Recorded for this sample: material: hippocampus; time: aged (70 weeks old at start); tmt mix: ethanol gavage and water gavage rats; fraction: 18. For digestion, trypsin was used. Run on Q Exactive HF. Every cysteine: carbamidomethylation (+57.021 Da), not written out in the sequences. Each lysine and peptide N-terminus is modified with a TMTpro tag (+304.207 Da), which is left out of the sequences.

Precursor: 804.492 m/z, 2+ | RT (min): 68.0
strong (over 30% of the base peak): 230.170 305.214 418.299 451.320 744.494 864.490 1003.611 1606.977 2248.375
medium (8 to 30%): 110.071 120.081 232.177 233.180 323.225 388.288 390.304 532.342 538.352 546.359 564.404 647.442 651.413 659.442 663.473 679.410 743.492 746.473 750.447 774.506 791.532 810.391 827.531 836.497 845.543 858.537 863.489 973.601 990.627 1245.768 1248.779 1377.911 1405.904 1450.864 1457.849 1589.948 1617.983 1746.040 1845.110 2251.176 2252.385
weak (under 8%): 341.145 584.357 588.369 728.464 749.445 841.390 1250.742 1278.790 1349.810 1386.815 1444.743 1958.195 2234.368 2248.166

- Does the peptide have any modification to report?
  No, none to report.

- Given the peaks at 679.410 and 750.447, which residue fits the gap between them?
  Observed difference: 71.037. Matching residue: alanine (A). Residue mass: 71.037.

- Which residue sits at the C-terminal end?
  Lysine, written K.

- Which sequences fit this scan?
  {"LNFANPPVK": "99%"}

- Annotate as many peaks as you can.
  744.49 y4, 451.32 y1, 418.30 b1, 864.49 b5, 305.21 cleaved tag, 750.45 b4, 647.44 y3, 390.30 a1, 679.41 b3, 532.34 b2, 120.08 imm. F, 836.50 a5, 651.41 a3, 858.54 y5
Probably mixed in: LQLSVQKPDQVIK, 3+, precursor 803.51. Ions: 546.36 b2, 564.40 y2, 659.44 b3, 663.47 y3, 746.47 b4, 791.53 y4, 845.54 b5, 973.60 b6, 1003.61 y6, 1405.90 b7, 1617.98 b9, 1746.04 b10, 1845.11 b11, 1958.20 b12